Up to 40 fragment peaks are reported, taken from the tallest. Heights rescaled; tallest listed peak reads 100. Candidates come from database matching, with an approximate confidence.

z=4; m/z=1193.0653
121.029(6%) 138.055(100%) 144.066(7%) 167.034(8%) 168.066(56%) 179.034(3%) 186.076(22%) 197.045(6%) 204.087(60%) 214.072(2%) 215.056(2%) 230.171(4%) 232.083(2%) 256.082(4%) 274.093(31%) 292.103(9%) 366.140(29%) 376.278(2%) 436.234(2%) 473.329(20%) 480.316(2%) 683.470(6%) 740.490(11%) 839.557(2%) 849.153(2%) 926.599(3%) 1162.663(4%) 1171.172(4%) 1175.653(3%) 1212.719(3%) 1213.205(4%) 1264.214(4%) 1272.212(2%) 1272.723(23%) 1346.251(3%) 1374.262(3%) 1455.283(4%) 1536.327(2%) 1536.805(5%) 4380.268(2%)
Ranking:
1. (+229.16)-LHINHNNLTESVGPLPK(+229.16) plus an N-glycan near 2426 Da; its composition is open, taking the precursor as the M+2 isotope peak	90%
Ion assignments: 138.055: ox HexNAc fragment | 144.066: ox HexNAc fragment | 168.066: ox HexNAc-2H2O | 186.076: ox HexNAc-H2O | 204.087: ox HexNAc | 230.171: cleaved tag | 366.140: ox HexHexNAc | 376.278: y1 | 473.329: y2 | 480.316: b2 | 683.470: y4 | 740.490: y5 | 839.557: y6 | 926.599: y7 | 1171.172: Y0++ | 1272.723: Y1++ | 1374.262: Y2++ | 1455.283: Y3++ | 1536.327: Y4++

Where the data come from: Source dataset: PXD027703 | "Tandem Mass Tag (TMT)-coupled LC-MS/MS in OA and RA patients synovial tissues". In terms of species, the sample is from Homo sapiens. Recorded for this sample: run type: fraction series; material: synovial tissue; mixed groups: rheumatoid arthritis pools and osteoarthritis pools; extract: high pH reversed-phase peptide fraction. The sample was digested using trypsin. Spectra were acquired by HCD fragmentation; the instrument was Q Exactive.